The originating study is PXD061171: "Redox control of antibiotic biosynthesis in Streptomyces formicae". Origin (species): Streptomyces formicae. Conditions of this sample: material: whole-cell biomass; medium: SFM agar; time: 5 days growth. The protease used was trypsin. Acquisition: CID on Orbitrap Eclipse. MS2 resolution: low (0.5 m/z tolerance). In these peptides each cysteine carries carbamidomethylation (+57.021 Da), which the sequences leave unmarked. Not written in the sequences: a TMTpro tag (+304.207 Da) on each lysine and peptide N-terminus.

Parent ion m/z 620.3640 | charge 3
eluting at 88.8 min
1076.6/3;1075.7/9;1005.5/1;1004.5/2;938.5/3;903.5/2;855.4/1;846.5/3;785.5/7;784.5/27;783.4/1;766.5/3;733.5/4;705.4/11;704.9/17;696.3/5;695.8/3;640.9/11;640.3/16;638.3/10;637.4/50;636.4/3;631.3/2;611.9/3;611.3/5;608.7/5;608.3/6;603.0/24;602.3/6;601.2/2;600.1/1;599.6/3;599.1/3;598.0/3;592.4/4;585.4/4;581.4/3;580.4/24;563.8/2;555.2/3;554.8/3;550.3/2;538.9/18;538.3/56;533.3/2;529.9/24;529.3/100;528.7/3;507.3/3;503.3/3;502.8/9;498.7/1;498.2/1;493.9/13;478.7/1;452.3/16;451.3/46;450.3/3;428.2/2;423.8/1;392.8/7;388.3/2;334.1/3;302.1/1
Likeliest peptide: TVLDLGTAFGEK 0.99
Mods: only the fixed ones
Precursor mass error: +0.2 ppm
Share of listed intensity explained: 72%
Bond coverage: 8 of 11
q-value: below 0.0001
Protein match: DNA polymerase I (polA, A0A291Q672)
Neutral mass: 1858.070 Da
Ions assigned: 392.8 is y4++ | 451.3 is y1 | 493.9 is b7-H2O++ | 502.8 is b7++ | 507.3 is y7++ | 529.3 is b8-H2O++ | 538.3 is b8++ | 563.8 is y8++ | 580.4 is y2 | 581.4 is y2 M+1 | 603.0 is b9-H2O++ | 611.9 is b9++ | 631.3 is b10-H2O++ | 637.4 is y3 | 638.3 is y3 M+1 | 640.3 is b10++ | 704.9 is b11++ | 733.5 is b4 | 766.5 is y4-H2O | 784.5 is y4 | 785.5 is y4 M+1 | 846.5 is b5 | 903.5 is b6 | 1004.5 is b7 | 1005.5 is b7 M+1 | 1075.7 is b8 | 1076.6 is b8 M+1